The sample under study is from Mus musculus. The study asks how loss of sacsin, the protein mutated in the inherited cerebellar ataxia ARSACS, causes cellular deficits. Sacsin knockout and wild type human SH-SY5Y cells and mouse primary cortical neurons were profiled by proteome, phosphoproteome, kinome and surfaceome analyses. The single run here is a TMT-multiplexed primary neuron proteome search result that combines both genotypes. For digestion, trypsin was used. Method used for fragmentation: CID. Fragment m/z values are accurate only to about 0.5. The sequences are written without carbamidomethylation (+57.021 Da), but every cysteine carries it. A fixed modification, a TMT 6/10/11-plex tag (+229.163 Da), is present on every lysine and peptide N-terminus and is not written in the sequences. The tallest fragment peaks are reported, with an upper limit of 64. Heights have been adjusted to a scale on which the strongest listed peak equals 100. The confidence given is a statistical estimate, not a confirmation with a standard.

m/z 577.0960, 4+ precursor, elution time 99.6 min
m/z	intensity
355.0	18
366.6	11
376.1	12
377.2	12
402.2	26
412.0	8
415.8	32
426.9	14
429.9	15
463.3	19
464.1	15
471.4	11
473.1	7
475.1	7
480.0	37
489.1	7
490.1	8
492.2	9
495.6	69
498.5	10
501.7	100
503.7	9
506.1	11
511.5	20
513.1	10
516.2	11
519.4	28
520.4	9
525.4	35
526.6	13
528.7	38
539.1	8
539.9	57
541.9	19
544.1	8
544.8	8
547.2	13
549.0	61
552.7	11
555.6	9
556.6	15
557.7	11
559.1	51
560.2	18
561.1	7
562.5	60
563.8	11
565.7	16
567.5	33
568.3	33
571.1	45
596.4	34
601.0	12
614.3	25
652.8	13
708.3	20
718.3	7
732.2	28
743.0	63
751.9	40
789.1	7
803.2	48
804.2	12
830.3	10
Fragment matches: y(1) 376.1 | y(12) 3+ 525.4 | b(8)-H2O 2+ 549.0 | y(8) 2+ 596.4 | b(9) 2+ 614.3 | b(11)-H2O 2+ 718.3 | y(11) 2+ 751.9
ID: EELMAPTLLPELHLLK (0.98)
PTMs: only the fixed ones
Formula: C101[13C]8H183N21[15N]2O28S
Calculated monoisotopic mass: 2304.3533 Da
Precursor error: +0.7 ppm
Bonds covered: 5 of 15
Protein's organism: Mus musculus
Precursor neutral mass: 2304.355 Da
Order not shown by the fragments: E1-M4, P6-L8, P10-L15